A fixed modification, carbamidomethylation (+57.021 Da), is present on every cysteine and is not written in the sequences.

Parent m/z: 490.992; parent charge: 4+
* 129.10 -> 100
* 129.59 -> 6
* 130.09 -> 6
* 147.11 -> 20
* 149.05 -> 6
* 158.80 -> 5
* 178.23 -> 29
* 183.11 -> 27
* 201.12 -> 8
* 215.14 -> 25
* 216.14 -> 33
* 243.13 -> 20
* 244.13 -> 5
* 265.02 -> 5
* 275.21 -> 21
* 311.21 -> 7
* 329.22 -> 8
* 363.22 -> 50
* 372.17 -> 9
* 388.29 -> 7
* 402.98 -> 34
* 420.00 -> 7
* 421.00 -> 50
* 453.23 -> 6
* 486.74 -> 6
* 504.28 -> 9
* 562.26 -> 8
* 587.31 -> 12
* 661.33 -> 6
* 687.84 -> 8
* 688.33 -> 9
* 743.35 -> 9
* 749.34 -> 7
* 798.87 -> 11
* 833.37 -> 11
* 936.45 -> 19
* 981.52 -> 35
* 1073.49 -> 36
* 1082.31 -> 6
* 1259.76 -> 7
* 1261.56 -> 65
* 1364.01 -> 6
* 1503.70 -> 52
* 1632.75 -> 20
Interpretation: SKLEELSTHDETSNDKK (99%)
Chemical formula: C80H133N23O34 | Calculated mass: 1959.9385 Da | Intensity explained: 52% | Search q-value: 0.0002 | Protein match: Chromodomain-helicase-DNA-binding protein 1 (LOC113496403, A0A7E5VSS0) | Position in protein: 1374-1390 | Organism: Trichoplusia ni | Residues whose order the peaks leave open: S1-K2, S7-T8, H9-S13, N14-D15
Interpreted peaks: y1-H2O = 129.10; y2-NH3++ = 129.59; y1-NH3 = 130.09; y1 = 147.11; b2 = 216.14; y4-NH3++ = 244.13; y2 = 275.21; b3-H2O = 311.21; b3 = 329.22; p-NH3++++ = 486.74; y4 = 504.28; b10-NH3++ = 562.26; b5 = 587.31; y12++ = 687.84; y13-H2O++ = 743.35; y9 = 1073.49; y11 = 1261.56; y13 = 1503.70; y14 = 1632.75

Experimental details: Species in the dataset: Spodoptera frugiperda and Trichoplusia ni. The sample: strain: High Five; material: cells; extract: tryptic peptides, high pH reversed-phase prefractionated; method: MaxQuant Andromeda peak list, HCD FTMS. The digesting enzyme was trypsin. Multiply charged fragments may be listed at their singly charged m/z, since the data were charge-deconvoluted.